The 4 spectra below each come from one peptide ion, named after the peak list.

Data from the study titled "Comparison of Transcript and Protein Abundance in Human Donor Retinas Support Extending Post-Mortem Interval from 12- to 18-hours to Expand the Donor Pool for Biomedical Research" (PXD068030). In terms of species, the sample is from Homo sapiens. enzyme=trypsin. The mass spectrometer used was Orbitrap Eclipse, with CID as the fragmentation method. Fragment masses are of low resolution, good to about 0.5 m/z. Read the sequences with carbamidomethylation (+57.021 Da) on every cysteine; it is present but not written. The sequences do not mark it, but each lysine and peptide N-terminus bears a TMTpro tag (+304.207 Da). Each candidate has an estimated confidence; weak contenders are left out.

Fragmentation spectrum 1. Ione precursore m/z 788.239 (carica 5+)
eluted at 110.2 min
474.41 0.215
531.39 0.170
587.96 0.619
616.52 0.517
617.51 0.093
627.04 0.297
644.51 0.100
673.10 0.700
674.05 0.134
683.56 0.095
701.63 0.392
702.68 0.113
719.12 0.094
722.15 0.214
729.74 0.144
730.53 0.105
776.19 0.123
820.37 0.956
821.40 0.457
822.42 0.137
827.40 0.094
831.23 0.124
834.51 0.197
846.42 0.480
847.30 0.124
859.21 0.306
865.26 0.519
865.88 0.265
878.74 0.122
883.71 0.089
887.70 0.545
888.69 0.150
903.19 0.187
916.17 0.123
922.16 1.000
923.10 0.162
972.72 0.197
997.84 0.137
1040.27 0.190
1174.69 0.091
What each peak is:
587.96 → b8++
616.52 → b9++
627.04 → y9++
673.10 → b10++
683.56 → y10++
701.63 → b11++
719.12 → y11++
820.37 → y8
821.40 → y8 M+1
827.40 → y21+++
834.51 → b5
846.42 → y22+++
865.26 → y23+++
883.71 → y14++
887.70 → b15++
903.19 → y24+++
916.17 → b16++
922.16 → y25+++
997.84 → y27+++
1174.69 → b8
Candidates:
  TITDVINIGIGGSDLGPLMVTEALKPYSSGGPR	fairly high
Chemical formula: C162[13C]14H292N40[15N]4O54S
Protein's organism: Homo sapiens
Neutral mass: 3936.159 Da
Stretches of unproven order: T1-V5, N7-I8, S13-L15, P17-M19, V20-E22, P26-R33

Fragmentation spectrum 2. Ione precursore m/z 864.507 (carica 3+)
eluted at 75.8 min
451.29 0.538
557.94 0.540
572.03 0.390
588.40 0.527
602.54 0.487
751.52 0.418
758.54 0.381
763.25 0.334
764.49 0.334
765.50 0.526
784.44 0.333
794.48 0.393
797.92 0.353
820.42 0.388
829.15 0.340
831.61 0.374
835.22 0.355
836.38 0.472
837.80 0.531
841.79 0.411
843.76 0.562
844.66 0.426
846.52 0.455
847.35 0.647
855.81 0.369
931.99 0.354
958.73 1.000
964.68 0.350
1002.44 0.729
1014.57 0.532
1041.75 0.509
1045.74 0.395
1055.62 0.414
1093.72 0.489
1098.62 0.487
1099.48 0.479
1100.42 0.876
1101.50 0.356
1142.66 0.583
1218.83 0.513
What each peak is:
451.29 → y1
588.40 → y2
602.54 → b10++
758.54 → y4
837.80 → y13++
1002.44 → b18++
1055.62 → y7
1093.72 → y19++
1142.66 → y8
Candidates:
  TPLSTGGTLAFVSPSLAVHK	fairly high
Chemical formula: C106[13C]14H197N25[15N]4O33
Protein's organism: Homo sapiens
Neutral mass: 2590.499 Da
Stretches of unproven order: P2-G7, T8-A10, F11-V12, P14-L16, A17-V18

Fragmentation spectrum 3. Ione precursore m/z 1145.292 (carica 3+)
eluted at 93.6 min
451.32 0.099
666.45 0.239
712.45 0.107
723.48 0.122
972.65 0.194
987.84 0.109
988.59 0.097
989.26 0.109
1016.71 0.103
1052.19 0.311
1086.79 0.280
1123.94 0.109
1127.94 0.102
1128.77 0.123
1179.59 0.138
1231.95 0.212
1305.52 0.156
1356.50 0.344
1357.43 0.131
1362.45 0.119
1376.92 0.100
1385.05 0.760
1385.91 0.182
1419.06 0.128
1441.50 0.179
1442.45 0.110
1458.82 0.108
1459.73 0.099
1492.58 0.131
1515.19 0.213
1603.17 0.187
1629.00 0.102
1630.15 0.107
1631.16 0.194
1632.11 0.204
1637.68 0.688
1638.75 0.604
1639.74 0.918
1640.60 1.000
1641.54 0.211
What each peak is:
451.32 → y1
666.45 → b3
712.45 → y3
723.48 → b4
972.65 → y5
1179.59 → b9
1231.95 → b21++
1305.52 → b22++
1356.50 → y22++
1385.05 → y23++
1419.06 → b24++
1441.50 → y24++
1492.58 → b25++
1515.19 → y25++
Candidates:
  TFIGPGGNMPGYLRPETAQGIFLNFK	fairly high
Chemical formula: C147[13C]14H247N35[15N]4O41S
Protein's organism: Homo sapiens
Neutral mass: 3432.854 Da
Stretches of unproven order: P5-M9, P10-I21

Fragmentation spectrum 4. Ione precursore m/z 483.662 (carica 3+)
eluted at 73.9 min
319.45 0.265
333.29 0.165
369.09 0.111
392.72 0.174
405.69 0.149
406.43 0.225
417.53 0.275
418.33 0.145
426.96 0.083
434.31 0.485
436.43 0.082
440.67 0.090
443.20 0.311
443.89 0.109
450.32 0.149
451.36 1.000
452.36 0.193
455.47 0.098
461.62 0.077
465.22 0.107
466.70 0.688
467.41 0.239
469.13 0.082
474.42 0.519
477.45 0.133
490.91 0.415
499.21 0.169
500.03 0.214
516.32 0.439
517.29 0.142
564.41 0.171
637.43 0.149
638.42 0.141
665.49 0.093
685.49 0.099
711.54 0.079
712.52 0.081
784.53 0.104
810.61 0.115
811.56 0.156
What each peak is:
392.72 → b5++
434.31 → b6-H2O++ or y1-NH3
443.20 → b6++
451.36 → y1
452.36 → y1 M+1
490.91 → b7-H2O++
500.03 → b7++
516.32 → y7++
564.41 → y2
665.49 → y3
685.49 → b4
784.53 → b5
Candidates:
  IPGLVTLK	high
Chemical formula: C56[13C]14H123N11[15N]4O16
Protein's organism: Homo sapiens
Neutral mass: 1447.964 Da
Stretches of unproven order: P2-L4